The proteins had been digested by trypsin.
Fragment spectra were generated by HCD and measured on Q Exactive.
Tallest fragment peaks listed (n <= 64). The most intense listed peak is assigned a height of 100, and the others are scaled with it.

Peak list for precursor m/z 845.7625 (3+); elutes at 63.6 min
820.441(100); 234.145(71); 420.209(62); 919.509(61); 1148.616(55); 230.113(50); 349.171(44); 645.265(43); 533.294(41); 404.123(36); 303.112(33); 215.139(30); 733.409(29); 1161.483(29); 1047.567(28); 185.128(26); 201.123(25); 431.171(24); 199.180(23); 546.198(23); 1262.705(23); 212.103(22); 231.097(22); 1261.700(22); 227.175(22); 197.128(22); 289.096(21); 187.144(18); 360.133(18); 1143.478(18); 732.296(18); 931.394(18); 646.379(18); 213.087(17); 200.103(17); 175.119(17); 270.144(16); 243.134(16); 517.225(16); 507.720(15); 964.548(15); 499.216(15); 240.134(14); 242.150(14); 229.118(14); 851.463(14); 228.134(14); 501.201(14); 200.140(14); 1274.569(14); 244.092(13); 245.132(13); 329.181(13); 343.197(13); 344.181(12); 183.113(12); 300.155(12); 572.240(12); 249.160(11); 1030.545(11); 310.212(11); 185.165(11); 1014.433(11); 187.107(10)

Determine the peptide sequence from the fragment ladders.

The precursor ion (m/z 845.7625, charge 3+) has a neutral mass of 2534.266 Da.

In the y series, reading runs from the C-terminus and begins at water plus a proton (19.018):
y2 234.145: +215.127 = a mass that would fit K + S
y3 349.171: +115.026 = D
y4 420.209: +71.038 = A
y5 533.294: +113.085 = L/I
y6 646.379: +113.085 = L/I
y7 733.409: +87.030 = S
y8 820.441: +87.032 = S
y9 919.509: +99.068 = V
y10 1047.567: +128.058 = Q
y11 1148.616: +101.049 = T
y12 1261.700: +113.084 = L/I
End of the y ladder to MH+: 1273.57 = a gap (residues unknown)

From the N-terminus, the b series, with one proton (1.007) as its origin:
b 303.112: +302.105 = a gap (residues unknown)
b 360.133: +57.021 = G
b 431.171: +71.038 = A
b 546.198: +115.027 = D
b 645.265: +99.067 = V
b 732.296: +87.031 = S
b 931.394: +199.098 = a mass that would fit A + Q
b 1161.483: +230.089 = a mass that would fit E + T, or M + V
b 1274.569: +113.086 = L/I

Putting the steps together: <gap 302.105>GADVS<gap 199.098><gap 230.089>LLTQVSSLLAD<gap 215.127>. This is not a full sequence. L stands for leucine or isoleucine, which have the same mass.

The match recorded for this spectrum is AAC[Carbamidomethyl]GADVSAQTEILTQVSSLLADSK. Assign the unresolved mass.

AAC[Carbamidomethyl] weighs 302.105, for the gap of 302.105.
AQ weighs 199.096, for the gap of 199.098.
TE weighs 230.090, for the gap of 230.089.
SK weighs 215.127, for the gap of 215.127.
Whole peptide: calculated 2534.253 Da, measured 2534.266.

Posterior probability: 0.99
Ion assignments: internal SL-H2O = 183.113 | internal LA = 185.128 | internal VS = 187.107 | internal LT-CO = 187.144 | internal LT-H2O = 197.128 | internal IL-CO = 199.180 | internal AQ = 200.103 | internal QV-CO = 200.140 | internal SL = 201.123 | internal QT-H2O = 212.103 | internal TE-H2O = 213.087 | internal LT = 215.139 | internal IL = 227.175 | internal QV = 228.134 | internal QT = 230.113 | internal TE = 231.097 | y2+ = 234.145 | internal EI = 243.134 | internal GAD = 244.092 | internal AC[Carbamidomethyl]G = 289.096 | internal LAD = 300.155 | b3+ = 303.112 | internal TQV = 329.181 | internal LTQ = 343.197 | internal TEI = 344.181 | y3+ = 349.171 | b4+ = 360.133 | internal C[Carbamidomethyl]GAD = 404.123 | y4+ = 420.209 | b5+ = 431.171 | y5+ = 533.294 | b6+ = 546.198 | b7+ = 645.265 | y6+ = 646.379 | b8+ = 732.296 | y7+ = 733.409 | y8+ = 820.441 | y9+ = 919.509 | b10+ = 931.394 | b11-H2O+ = 1014.433 | y10-NH3+ = 1030.545 | y10+ = 1047.567 | b12-H2O+ = 1143.478 | y11+ = 1148.616 | b12+ = 1161.483 | y12+ = 1261.700 | y12+ 13C = 1262.705 | b13+ = 1274.569